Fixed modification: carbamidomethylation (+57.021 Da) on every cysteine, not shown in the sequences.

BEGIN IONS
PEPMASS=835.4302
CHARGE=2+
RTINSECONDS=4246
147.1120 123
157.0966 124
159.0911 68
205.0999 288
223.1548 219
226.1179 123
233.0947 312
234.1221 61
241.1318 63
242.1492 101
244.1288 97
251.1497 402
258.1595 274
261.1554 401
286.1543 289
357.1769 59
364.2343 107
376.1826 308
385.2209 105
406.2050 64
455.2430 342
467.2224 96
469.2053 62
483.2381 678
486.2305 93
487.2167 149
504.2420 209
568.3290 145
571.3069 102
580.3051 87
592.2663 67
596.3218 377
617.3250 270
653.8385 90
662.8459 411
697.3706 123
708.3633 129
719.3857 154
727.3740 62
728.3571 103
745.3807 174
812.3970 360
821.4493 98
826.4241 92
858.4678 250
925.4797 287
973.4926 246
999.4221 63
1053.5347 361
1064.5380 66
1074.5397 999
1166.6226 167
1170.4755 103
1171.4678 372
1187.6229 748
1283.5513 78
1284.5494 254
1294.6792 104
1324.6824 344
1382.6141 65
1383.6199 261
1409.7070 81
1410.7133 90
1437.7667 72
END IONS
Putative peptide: TMLHLTDIQLQDNK, probability 0.99
Elemental formula: C71H120N20O24S
Explained intensity: 77%
Cleavages seen: 12 of 13
Taxon: Homo sapiens
Neutral mass: 1668.846 Da
Order taken from the database: T1-M2
Interpreted peaks: 147.1120: y1 | 205.0999: a2 | 223.1548: int(LH-CO) | 233.0947: b2 | 242.1492: int(IQ) | 244.1288: y2-NH3 | 251.1497: int(LH) | 261.1554: y2 | 357.1769: int(DIQ) | 364.2343: int(LHL) | 376.1826: y3 | 455.2430: a4 | 467.2224: int(HLTD) | 483.2381: b4 | 486.2305: y4-H2O | 487.2167: y4-NH3 | 504.2420: y4 | 568.3290: a5 | 596.3218: b5 | 617.3250: y5 | 653.8385: y11-H2O²⁺ | 662.8459: y11²⁺ | 697.3706: b6 | 719.3857: y12²⁺ | 727.3740: y6-H2O | 728.3571: y6-NH3 | 745.3807: y6 | 812.3970: b7 | 826.4241: precursor-H2O²⁺ | 858.4678: y7 | 925.4797: b8 | 973.4926: y8 | 1053.5347: b9 | 1074.5397: y9 | 1166.6226: b10 | 1187.6229: y10 | 1294.6792: b11 | 1324.6824: y11 | 1409.7070: b12 | 1410.7133: b12 13C | 1437.7667: y12
Probably co-isolated: WVVIGDENYGEGSSR (2+), giving 286.1543: b2 | 385.2209: b3 | 406.2050: y4 | 592.2663: y6 | 1283.5513: y12 | 1382.6141: y13

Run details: Sample organism: Homo sapiens. Recorded for this sample: material: retinal pigment epithelium, organelle-enriched fraction; clinical group: no AMD (Minnesota Grading System stage 1). Protein cleavage by trypsin. Measurements were performed with Orbitrap Fusion Lumos as the instrument.